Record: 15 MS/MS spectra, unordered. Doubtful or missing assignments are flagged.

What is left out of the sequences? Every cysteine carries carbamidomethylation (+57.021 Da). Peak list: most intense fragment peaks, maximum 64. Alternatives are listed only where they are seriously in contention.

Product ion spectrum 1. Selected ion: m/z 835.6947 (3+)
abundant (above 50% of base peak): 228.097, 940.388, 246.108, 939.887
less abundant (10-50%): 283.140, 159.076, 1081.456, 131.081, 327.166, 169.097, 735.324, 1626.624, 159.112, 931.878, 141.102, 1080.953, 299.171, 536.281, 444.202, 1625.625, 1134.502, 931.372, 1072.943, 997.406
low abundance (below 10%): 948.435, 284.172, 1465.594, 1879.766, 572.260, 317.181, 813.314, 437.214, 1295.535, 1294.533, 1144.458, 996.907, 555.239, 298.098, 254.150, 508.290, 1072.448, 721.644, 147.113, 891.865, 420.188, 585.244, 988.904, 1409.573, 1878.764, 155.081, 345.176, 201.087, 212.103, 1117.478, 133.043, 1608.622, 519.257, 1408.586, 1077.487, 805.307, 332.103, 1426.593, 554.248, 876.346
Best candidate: SASVPANPGVCGNCGENVYQCHK - confident, 99%
Mass error: -0.3 ppm
Precursor neutral mass: 2504.062 Da
Cleavage: one end was not made by the enzyme
Interpreted peaks: 228.097 b3-H2O, 940.388 y16^2 13C, 246.108 b3, 939.887 y16^2, 283.140 internal PAN, 159.076 b2, 1081.456 y19^2 13C, 131.081 a2, 327.166 b4-H2O, 169.097 internal PA, 735.324 y5, 1626.624 y13 13C, 931.878 y16-NH3^2 13C, 141.102 internal PA-CO, 1080.953 y19^2, 536.281 internal PANPGV, 444.202 y3, 1625.625 y13, 1134.502 y9, 931.372 y16-NH3^2, 1072.943 y19-NH3^2 13C, 997.406 y17^2 13C, 948.435 y7, 284.172 y2, 1465.594 y12, 1879.766 y16 13C, 572.260 y4, 317.181 a4, 813.314 y13^2, 437.214 internal PANPG, 1295.535 y10 13C, 1294.533 y10, 996.907 y17^2, 555.239 y4-NH3, 298.098 internal CH, 254.150 internal PGV, 1072.448 y19-NH3^2, 147.113 y1, 585.244 internal PGVCGN, 1878.764 y16, 155.081 internal PG, 345.176 b4, 212.103 internal NP, 1117.478 y9-NH3, 133.043 C(cam) immonium, 1077.487 y8, 332.103 internal CGN, 554.248 y4-H2O

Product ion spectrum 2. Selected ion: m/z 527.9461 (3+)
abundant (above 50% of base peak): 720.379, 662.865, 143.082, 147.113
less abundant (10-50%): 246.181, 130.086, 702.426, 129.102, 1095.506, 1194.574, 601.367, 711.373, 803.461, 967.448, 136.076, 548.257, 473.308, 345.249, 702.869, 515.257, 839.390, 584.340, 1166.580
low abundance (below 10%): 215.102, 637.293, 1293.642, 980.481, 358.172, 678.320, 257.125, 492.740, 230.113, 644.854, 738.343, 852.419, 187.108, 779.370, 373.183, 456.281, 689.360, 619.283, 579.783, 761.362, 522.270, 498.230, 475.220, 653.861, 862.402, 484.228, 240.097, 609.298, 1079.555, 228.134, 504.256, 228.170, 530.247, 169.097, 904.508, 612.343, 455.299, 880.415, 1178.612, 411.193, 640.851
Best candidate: (carb)-VDTRYTTTQQVVK - fairly confident, 90%
Mass error: +0.4 ppm
Precursor neutral mass: 1580.816 Da
Interpreted peaks: 720.379 y12^2, 662.865 y11^2, 143.082 b1, 147.113 y1, 246.181 y2, 130.086 y1-NH3, 129.102 y1-H2O, 601.367 y5, 711.373 y12-H2O^2, 803.461 y7, 136.076 Y immonium, 473.308 y4, 345.249 y3, 515.257 b4, 584.340 y5-NH3, 358.172 internal TQQ, 678.320 b5, 257.125 internal QQ, 230.113 a2, 852.419 a7, 779.370 b6, 373.183 internal DTR, 456.281 y4-NH3, 761.362 b6-H2O, 522.270 precursor-NH3^3, 498.230 b4-NH3, 653.861 y11-H2O^2, 862.402 b7-H2O, 240.097 b2-H2O, 228.134 internal QV, 228.170 y2-H2O, 904.508 y8, 612.343 y10^2, 455.299 y4-H2O, 880.415 b7

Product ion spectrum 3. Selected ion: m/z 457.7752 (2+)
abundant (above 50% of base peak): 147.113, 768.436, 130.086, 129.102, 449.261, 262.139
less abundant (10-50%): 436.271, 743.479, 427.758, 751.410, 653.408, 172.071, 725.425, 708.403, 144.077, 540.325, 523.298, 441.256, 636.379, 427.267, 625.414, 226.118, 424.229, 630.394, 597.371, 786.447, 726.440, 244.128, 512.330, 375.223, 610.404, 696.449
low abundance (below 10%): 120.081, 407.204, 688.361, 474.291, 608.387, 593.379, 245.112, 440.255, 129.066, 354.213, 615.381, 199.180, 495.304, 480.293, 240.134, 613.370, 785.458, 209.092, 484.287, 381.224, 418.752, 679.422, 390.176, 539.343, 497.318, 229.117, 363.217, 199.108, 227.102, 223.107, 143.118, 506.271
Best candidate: (carb)-QLRVLDK - fairly confident, 85%
Mass error: +1.5 ppm
Precursor neutral mass: 913.536 Da
Interpreted peaks: 147.113 y1, 768.436 b6, 130.086 y1-NH3, 129.102 y1-H2O, 449.261 precursor-NH3^2, 262.139 y2, 743.479 y6, 751.410 b6-NH3, 653.408 b5, 172.071 b1, 144.077 a1, 540.325 b4, 523.298 b4-NH3, 441.256 b3, 636.379 b5-NH3, 625.414 a5, 424.229 b3-NH3, 630.394 y5, 244.128 y2-H2O, 512.330 a4, 375.223 y3, 474.291 y4, 245.112 y2-NH3, 613.370 y5-NH3, 484.287 internal RVLD, 229.117 internal LD

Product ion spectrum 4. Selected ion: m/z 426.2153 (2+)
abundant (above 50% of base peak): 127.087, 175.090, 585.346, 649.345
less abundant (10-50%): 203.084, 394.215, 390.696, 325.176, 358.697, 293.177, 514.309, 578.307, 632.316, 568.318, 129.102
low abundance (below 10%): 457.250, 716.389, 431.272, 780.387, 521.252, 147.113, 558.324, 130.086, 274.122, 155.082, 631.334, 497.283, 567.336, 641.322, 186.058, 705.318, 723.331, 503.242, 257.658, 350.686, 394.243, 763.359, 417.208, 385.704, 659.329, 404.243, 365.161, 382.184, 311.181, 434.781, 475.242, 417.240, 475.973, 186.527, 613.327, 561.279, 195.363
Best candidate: AMAM(ox)RQK - confident, 99%
Mass error: +0.8 ppm
Precursor neutral mass: 850.416 Da
Cleavage: one end was not made by the enzyme
Interpreted peaks: 175.090 a2, 585.346 y5-CH4SO, 649.345 y5, 203.084 b2, 394.215 precursor-CH4SO^2, 390.696 y6^2, 325.176 y5^2, 358.697 y6-CH4SO^2, 293.177 y5-CH4SO^2, 514.309 y4-CH4SO, 578.307 y4, 632.316 y5-NH3, 129.102 y1-H2O, 716.389 y6-CH4SO, 431.272 y3, 780.387 y6, 147.113 y1, 130.086 y1-NH3, 274.122 b3, 641.322 b6-CH4SO, 705.318 b6, 503.242 internal AM(ox)RQ, 763.359 y6-NH3, 417.208 precursor-H2O^2, 382.184 y6-NH3^2, 561.279 y4-NH3

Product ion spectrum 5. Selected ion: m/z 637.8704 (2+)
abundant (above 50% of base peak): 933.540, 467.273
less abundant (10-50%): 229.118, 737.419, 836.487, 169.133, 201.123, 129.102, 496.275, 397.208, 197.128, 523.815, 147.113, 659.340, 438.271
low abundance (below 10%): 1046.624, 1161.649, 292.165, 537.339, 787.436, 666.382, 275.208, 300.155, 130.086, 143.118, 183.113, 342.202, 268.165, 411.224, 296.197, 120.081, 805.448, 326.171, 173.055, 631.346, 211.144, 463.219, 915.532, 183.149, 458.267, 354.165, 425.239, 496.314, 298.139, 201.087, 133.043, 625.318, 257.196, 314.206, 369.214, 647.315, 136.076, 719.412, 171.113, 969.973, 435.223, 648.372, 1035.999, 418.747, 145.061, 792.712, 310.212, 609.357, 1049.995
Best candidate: LDLPVAEVYKK - confident, 99%
Mass error: -1.5 ppm
Precursor neutral mass: 1273.726 Da
Cleavage: one end was not made by the enzyme
Interpreted peaks: 933.540 y8, 467.273 y8^2, 229.118 b2, 737.419 y6, 836.487 y7, 169.133 internal PV-CO, 201.123 a2, 129.102 y1-H2O, 496.275 internal PVAEV, 397.208 internal PVAE, 197.128 internal PV, 523.815 y9^2, 147.113 y1, 659.340 internal PVAEVY, 438.271 y3, 1046.624 y9, 1161.649 y10, 292.165 internal YK, 537.339 y4, 666.382 y5, 275.208 y2, 300.155 internal VAE, 130.086 y1-NH3, 143.118 internal VA-CO, 342.202 b3, 268.165 internal PVA, 326.171 internal DLP, 211.144 internal LP, 463.219 internal AEVY, 915.532 y8-H2O, 183.149 internal LP-CO, 458.267 y8-H2O^2, 425.239 internal DLPV, 201.087 internal AE, 257.196 y2-H2O, 314.206 a3, 369.214 y6^2, 136.076 Y immonium, 719.412 y6-H2O, 171.113 internal VA, 648.372 y5-H2O, 418.747 y7^2, 310.212 internal LPV, 609.357 b6

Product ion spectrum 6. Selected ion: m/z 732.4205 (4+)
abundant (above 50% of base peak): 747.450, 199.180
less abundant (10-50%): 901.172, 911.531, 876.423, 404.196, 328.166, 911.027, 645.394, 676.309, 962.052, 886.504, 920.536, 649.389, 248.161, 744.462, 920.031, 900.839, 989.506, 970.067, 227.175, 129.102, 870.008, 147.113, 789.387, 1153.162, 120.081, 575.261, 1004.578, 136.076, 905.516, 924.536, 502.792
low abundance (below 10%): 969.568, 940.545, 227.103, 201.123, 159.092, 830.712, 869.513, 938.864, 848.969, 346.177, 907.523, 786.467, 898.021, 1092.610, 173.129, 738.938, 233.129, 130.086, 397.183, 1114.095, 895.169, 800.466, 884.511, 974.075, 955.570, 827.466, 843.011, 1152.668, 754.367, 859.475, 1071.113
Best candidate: LITSAHWK(carb)VYLAARGVLPYVGNLITK - leaning, 65%; or (carb)-LITSAHWKVYLAARGVLPYVGNLITK - doubtful, 20%
Precursor neutral mass: 2925.653 Da
Interpreted peaks for the first candidate: 199.180 a2, 901.172 y24^3 13C, 645.394 y6, 962.052 b17^2, 248.161 y2, 744.462 y7, 900.839 y24^3, 227.175 b2, 129.102 y1-H2O, 147.113 y1, 1153.162 y20^2 13C, 1004.578 y9, 136.076 Y immonium, 905.516 b16^2, 924.536 y17^2, 502.792 y9^2, 159.092 W immonium, 907.523 y8, 786.467 y15^2, 130.086 y1-NH3, 397.183 internal TSAH, 974.075 y18^2, 827.466 b14^2, 843.011 y16^2, 1152.668 y20^2

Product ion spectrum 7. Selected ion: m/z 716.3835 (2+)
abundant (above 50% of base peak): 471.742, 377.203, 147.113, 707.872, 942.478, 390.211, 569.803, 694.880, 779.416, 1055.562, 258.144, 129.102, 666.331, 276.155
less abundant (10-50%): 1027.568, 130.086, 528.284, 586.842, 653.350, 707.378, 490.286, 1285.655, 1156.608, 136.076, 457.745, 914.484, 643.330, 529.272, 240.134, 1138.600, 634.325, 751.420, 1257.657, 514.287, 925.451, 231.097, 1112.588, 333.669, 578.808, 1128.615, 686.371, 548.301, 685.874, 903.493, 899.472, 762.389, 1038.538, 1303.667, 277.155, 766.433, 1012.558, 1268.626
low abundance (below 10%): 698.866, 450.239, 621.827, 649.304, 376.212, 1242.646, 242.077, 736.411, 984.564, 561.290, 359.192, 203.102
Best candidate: (carb)-SELRHLYLTEK - fairly confident, 90%
Mass error: +0.5 ppm
Precursor neutral mass: 1430.752 Da
Interpreted peaks: 471.742 b7^2, 377.203 y3, 147.113 y1, 707.872 precursor-NH3^2, 942.478 b7, 390.211 b6^2, 569.803 b9-H2O^2, 779.416 b6, 1055.562 b8, 258.144 y2-H2O, 129.102 y1-H2O, 666.331 b5, 276.155 y2, 1027.568 a8, 130.086 y1-NH3, 528.284 b8^2, 586.842 y9^2, 653.350 y5, 707.378 precursor-H2O^2, 490.286 y4, 1285.655 b10, 1156.608 b9, 136.076 Y immonium, 914.484 a7, 643.330 b10^2, 529.272 b4, 1138.600 b9-H2O, 634.325 b10-H2O^2, 751.420 a6, 1257.657 a10, 925.451 b7-NH3, 231.097 internal TE, 333.669 b5^2, 578.808 b9^2, 1128.615 a9, 903.493 y7, 762.389 b6-NH3, 1038.538 b8-NH3, 277.155 internal LY, 766.433 y6, 1268.626 b10-NH3, 649.304 b5-NH3, 242.077 b2-H2O, 359.192 y3-H2O, 203.102 internal TE-CO

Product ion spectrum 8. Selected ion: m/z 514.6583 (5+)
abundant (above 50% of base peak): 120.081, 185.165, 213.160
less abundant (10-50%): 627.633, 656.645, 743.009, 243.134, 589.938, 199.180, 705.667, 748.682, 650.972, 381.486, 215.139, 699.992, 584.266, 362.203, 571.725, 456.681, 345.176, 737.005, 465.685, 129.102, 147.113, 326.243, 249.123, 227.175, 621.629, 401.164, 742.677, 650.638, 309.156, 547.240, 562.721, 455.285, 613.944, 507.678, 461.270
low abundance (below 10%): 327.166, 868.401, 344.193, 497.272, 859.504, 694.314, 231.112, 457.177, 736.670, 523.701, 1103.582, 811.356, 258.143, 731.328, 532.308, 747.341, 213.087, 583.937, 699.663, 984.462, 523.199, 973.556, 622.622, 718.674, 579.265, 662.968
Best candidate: VLIEFSLLRLENPDEACAVSQK, carrying a calcium ion in place of two protons (+37.947 Da) at an undetermined site - fairly confident, 90%
Precursor neutral mass: 2568.255 Da
Interpreted peaks: 120.081 F immonium, 185.165 a2, 213.160 b2, 627.633 y16^3, 656.645 y17^3, 243.134 internal IE, 589.938 y15^3, 199.180 internal LI-CO, 705.667 y18^3, 748.682 y19^3, 215.139 internal IE-CO, 362.203 y3, 571.725 y10^2, 456.681 y8-H2O^2, 345.176 y3-NH3, 465.685 y8^2, 129.102 y1-H2O, 147.113 y1, 326.243 b3, 227.175 internal LI, 562.721 y10-H2O^2, 455.285 b4, 461.270 y4, 344.193 y3-H2O, 457.177 y8-NH3^2, 523.701 y9^2 13C, 258.143 y2-NH3, 532.308 y5, 213.087 internal PD, 984.462 y17^2, 523.199 y9^2

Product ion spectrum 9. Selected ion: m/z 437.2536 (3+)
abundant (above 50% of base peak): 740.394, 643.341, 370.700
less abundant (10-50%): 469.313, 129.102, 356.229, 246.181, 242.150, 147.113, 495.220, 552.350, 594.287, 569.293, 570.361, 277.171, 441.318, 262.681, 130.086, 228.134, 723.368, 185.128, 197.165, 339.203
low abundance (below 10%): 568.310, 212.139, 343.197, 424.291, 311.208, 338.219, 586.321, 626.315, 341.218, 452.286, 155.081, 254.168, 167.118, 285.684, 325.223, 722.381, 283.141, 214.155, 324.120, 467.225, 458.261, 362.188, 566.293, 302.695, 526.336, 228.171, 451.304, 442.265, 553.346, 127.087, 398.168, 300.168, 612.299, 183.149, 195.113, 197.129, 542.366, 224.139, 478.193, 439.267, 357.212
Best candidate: KVQLTPGQT(-h2o)EVK - tentative, 50%; or KVQLTPGQTE(-h2o)VK - doubtful, 35%
Precursor neutral mass: 1308.739 Da
Interpreted peaks for the first candidate: 740.394 y7, 643.341 y6, 370.700 y7^2, 469.313 b4, 129.102 y1-H2O, 356.229 b3, 246.181 y2, 242.150 internal QL, 147.113 y1, 495.220 internal PGQT(-h2o)E, 552.350 b5-H2O, 594.287 internal PGQT(-h2o)EV, 569.293 y5-NH3, 570.361 b5, 277.171 b5-NH3^2, 441.318 a4, 130.086 y1-NH3, 228.134 internal VQ, 723.368 y7-NH3, 339.203 b3-NH3, 568.310 y5-H2O, 343.197 internal QLT, 338.219 b3-H2O, 586.321 y5, 626.315 y6-NH3, 341.218 internal VQL, 452.286 b4-NH3, 155.081 internal PG, 285.684 b5^2, 722.381 y7-H2O, 283.141 internal PGQ, 214.155 internal QL-CO, 458.261 y4, 362.188 y7-NH3^2, 228.171 b2, 451.304 b4-H2O, 442.265 internal VQLT, 127.087 internal PG-CO, 398.168 internal GQT(-h2o)E, 542.366 a5, 357.212 y3-H2O

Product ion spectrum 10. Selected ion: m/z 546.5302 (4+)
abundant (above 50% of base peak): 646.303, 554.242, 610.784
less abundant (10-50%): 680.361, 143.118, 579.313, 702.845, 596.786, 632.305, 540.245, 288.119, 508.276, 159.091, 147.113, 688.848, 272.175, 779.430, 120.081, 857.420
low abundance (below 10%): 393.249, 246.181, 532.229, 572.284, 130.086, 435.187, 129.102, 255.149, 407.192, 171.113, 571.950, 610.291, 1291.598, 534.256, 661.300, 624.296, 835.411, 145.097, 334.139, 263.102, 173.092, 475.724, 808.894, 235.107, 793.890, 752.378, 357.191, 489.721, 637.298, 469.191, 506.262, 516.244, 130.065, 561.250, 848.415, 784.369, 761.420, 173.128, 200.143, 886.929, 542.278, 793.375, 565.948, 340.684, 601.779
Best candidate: AVWLPGSQTELAIVTADFVK with a calcium ion in place of two protons (+37.947 Da); the site is not settled - fairly confident, 90%
Precursor neutral mass: 2182.092 Da
Interpreted peaks: 680.361 y6, 143.118 a2, 579.313 y5, 288.119 internal TAD, 508.276 y4, 159.091 W immonium, 147.113 y1, 779.430 y7, 120.081 F immonium, 857.420 y16^2, 393.249 y3, 246.181 y2, 130.086 y1-NH3, 435.187 internal TADF, 129.102 y1-H2O, 171.113 b2, 1291.598 b12, 334.139 internal ADF, 808.894 y15^2, 357.191 b3, 848.415 y16-H2O^2, 761.420 y7-H2O, 542.278 precursor-NH3^4, 340.684 y6^2

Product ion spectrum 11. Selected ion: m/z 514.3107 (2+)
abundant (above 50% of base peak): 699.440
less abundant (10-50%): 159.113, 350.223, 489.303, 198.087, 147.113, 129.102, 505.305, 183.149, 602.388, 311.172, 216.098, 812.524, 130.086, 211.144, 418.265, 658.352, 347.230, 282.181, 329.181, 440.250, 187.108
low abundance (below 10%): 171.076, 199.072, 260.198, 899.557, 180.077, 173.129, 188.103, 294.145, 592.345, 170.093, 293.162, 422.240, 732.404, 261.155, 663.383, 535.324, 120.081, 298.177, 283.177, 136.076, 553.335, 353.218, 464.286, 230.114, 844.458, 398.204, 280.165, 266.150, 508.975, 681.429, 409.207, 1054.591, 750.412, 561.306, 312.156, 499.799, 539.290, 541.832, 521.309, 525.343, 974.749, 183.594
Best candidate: QSLPLAASLK - confident, 99%
Mass error: -0.5 ppm
Precursor neutral mass: 1026.607 Da
Cleavage: one end was not made by the enzyme
Interpreted peaks: 699.440 y7, 350.223 y7^2, 489.303 y5, 198.087 b2-H2O, 147.113 y1, 129.102 y1-H2O, 505.305 precursor-H2O^2, 183.149 internal LP-CO, 602.388 y6, 311.172 b3-H2O, 216.098 b2, 812.524 y8, 130.086 y1-NH3, 211.144 internal LP, 418.265 y4, 347.230 y3, 282.181 internal PLA, 329.181 b3, 440.250 internal PLAAS, 199.072 b2-NH3, 260.198 y2, 899.557 y9, 188.103 a2, 592.345 b6-H2O, 663.383 b7-H2O, 298.177 internal SLP, 553.335 internal PLAASL, 353.218 internal PLAA, 230.114 internal AAS, 280.165 internal SLP-H2O, 681.429 y7-H2O, 409.207 b4-NH3, 750.412 b8-H2O, 312.156 b3-NH3, 521.309 b5-H2O

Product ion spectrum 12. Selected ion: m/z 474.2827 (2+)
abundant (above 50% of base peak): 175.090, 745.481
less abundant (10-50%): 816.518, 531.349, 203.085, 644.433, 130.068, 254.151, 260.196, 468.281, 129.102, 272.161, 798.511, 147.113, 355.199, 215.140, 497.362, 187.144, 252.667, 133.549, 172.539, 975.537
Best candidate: MATLASIIK - confident, 99%
Mass error: -1.4 ppm
Precursor neutral mass: 946.551 Da
Cleavage: one end was not made by the enzyme
Interpreted peaks: 175.090 a2, 745.481 y7, 816.518 y8, 531.349 y5, 203.085 b2, 644.433 y6, 254.151 internal LAS-H2O, 260.196 y2, 129.102 y1-H2O, 272.161 internal LAS, 798.511 y8-H2O, 147.113 y1, 215.140 internal TL, 187.144 internal TL-CO

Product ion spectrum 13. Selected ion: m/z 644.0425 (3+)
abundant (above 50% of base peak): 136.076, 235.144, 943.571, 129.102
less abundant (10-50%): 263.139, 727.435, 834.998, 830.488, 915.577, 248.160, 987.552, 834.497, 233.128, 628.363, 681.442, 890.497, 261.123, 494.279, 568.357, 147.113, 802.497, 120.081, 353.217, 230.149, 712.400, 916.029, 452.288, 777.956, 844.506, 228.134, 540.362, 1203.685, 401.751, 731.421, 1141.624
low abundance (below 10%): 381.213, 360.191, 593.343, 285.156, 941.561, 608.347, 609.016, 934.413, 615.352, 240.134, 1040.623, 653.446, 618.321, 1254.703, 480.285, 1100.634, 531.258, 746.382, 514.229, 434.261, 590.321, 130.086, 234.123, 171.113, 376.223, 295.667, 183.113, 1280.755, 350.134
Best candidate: VYLAARGVLPYVGN(-nh3)LITK - leaning, 70%
Precursor neutral mass: 1929.106 Da
Interpreted peaks: 136.076 Y immonium, 235.144 a2, 943.571 b9, 129.102 y1-H2O, 263.139 b2, 727.435 y7, 834.998 y16^2 13C, 830.488 b8, 915.577 a9, 248.160 y2, 987.552 y9, 834.497 y16^2, 233.128 internal PY-CO, 628.363 y6, 890.497 y8, 261.123 internal PY, 494.279 y9^2, 147.113 y1, 802.497 a8, 230.149 y2-H2O, 916.029 y17^2, 777.956 y15^2, 1203.685 b11, 731.421 b7, 381.213 internal GN(-nh3)LI, 360.191 internal PYV, 593.343 b11-H2O^2, 1040.623 b10, 1100.634 y10, 514.229 internal PYVGN(-nh3), 130.086 y1-NH3, 376.223 b3

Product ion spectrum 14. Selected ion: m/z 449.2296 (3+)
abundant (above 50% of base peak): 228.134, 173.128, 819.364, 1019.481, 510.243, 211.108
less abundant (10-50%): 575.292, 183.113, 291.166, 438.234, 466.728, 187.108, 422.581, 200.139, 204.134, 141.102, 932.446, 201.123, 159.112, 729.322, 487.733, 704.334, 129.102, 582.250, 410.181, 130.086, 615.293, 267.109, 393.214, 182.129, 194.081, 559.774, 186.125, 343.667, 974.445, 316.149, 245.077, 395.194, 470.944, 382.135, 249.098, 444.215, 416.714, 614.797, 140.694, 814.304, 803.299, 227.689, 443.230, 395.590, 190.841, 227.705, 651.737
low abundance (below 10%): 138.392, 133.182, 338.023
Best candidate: unknown
Precursor neutral mass: 1344.667 Da

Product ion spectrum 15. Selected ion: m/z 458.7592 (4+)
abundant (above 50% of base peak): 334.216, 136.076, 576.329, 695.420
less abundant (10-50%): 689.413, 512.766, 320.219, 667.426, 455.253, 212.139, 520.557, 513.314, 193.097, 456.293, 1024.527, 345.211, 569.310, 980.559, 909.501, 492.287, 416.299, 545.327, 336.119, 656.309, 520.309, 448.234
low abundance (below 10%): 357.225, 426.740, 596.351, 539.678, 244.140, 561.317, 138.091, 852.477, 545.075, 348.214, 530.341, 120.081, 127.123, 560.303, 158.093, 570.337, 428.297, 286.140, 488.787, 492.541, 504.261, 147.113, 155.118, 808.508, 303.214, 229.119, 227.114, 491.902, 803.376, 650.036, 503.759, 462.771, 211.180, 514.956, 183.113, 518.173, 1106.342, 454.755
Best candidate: SRLVGTVLN(-nh3)GYLCLRK - leaning, 75%
Precursor neutral mass: 1831.008 Da
Interpreted peaks: 136.076 Y immonium, 576.329 y4, 695.420 b7-H2O, 689.413 y5, 455.253 y7^2, 513.314 b5, 456.293 b4, 345.211 y5^2, 980.559 b10, 909.501 y7, 416.299 y3, 357.225 b3, 426.740 y6^2, 596.351 b6-H2O, 244.140 b2, 852.477 y6, 348.214 b7-H2O^2, 560.303 y9^2, 428.297 a4, 504.261 y8^2 13C, 147.113 y1, 808.508 b8-H2O, 303.214 y2, 227.114 b2-NH3, 503.759 y8^2

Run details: Enzymatic digestion was performed using trypsin. Instrument: Orbitrap Exploris 480; fragmentation: HCD.